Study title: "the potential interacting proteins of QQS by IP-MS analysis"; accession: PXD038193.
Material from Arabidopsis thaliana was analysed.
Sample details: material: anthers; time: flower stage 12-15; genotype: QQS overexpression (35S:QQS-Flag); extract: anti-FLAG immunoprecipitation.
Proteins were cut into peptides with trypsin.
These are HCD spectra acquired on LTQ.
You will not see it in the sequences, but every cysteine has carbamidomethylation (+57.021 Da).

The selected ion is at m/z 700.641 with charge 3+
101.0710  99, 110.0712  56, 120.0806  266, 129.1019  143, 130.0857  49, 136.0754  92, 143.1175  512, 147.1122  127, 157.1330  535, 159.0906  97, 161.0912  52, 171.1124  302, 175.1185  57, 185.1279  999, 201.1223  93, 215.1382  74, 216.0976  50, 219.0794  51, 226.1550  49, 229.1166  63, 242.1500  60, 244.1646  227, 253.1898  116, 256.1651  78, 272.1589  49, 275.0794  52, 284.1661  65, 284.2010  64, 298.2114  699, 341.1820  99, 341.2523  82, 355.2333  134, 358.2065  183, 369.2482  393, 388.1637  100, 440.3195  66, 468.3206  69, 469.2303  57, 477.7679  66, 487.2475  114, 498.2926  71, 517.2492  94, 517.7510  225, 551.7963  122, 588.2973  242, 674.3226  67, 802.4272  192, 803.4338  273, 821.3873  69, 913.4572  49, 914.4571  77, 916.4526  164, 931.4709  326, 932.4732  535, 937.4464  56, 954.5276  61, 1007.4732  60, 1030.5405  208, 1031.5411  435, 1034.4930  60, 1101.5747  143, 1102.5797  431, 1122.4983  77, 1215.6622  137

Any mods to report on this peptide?
Yes, the peptide is modified: oxidation on M8.

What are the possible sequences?
- AVTSQDGM[+15.9949]TADWFNFEHK [99%]

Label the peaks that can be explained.
147.1122 y1+, 284.1661 y2+, 674.3226 y5+, 821.3873 y6+, 1007.4732 y7+, 1122.4983 y8+, 171.1124 b2+, 272.1589 b3+, 487.2475 b5+, 129.1019 y1-H2O+, 130.0857 y1-NH3+, 341.1820 b4-H2O+, 143.1175 a2+, 244.1646 a3+, 101.0710 immonium Q, 110.0712 immonium H, 120.0806 immonium F, 159.0906 immonium W

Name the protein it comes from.
GMP synthase [glutamine-hydrolyzing] (At1g63660, Q9CAD1), residues 483 to 500 (shared; other genes: 3).

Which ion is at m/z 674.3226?
You are looking at y5+ at m/z 674.3226, which corresponds to the last 5 residues (NFEHK), charge 1+.